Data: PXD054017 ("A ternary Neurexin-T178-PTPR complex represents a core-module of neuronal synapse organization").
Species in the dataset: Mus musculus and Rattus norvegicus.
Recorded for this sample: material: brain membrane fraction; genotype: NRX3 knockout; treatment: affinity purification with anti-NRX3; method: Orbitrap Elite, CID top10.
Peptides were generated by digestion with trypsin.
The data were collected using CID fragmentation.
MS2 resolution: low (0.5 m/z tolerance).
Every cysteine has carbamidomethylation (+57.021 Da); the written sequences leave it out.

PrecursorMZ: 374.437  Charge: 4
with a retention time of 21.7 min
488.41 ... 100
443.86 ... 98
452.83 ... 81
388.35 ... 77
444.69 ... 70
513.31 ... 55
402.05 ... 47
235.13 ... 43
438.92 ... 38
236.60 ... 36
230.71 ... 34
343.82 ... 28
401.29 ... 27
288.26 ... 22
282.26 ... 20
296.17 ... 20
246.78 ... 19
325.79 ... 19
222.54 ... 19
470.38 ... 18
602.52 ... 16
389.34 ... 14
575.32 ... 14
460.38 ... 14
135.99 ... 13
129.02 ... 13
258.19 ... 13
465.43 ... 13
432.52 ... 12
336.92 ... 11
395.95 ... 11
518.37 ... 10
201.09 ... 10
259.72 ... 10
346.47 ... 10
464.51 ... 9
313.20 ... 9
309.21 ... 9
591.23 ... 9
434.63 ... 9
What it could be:
1) YKPMAEAEDANKK (prob. 0.99)
Mods: none
Elemental formula: C64H103N17O22S
Calculated monoisotopic mass: 1493.7184 Da
Share of listed intensity explained: 35%
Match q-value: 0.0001
From protein: G-protein coupled receptor-associated sorting protein 1 (Gprasp1, Q5U4C1)
Location: 658-670
Precursor neutral mass: 1493.719 Da
Stretches of unproven order: Y1-K2, P3-M4, A7-E8, A10-K13
Identified fragments:
488.41 ... 100 y9(2+)
443.86 ... 98 ?
452.83 ... 81 y8(2+)
388.35 ... 77 y7(2+)
444.69 ... 70 ?
513.31 ... 55 ?
402.05 ... 47 y11(3+)
235.13 ... 43 ?
438.92 ... 38 ?
236.60 ... 36 ?
230.71 ... 34 y4(2+)
343.82 ... 28 ?
401.29 ... 27 ?
288.26 ... 22 ?
282.26 ... 20 ?
296.17 ... 20 ?
246.78 ... 19 ?
325.79 ... 19 ?
222.54 ... 19 ?
470.38 ... 18 ?
602.52 ... 16 ?
389.34 ... 14 ?
575.32 ... 14 y5
460.38 ... 14 y4
135.99 ... 13 ?
129.02 ... 13 ?
258.19 ... 13 ?
465.43 ... 13 ?
432.52 ... 12 ?
336.92 ... 11 ?
395.95 ... 11 ?
518.37 ... 10 b9(2+)
201.09 ... 10 ?
259.72 ... 10 ?
346.47 ... 10 ?
464.51 ... 9 ?
313.20 ... 9 ?
309.21 ... 9 ?
591.23 ... 9 b5
434.63 ... 9 ?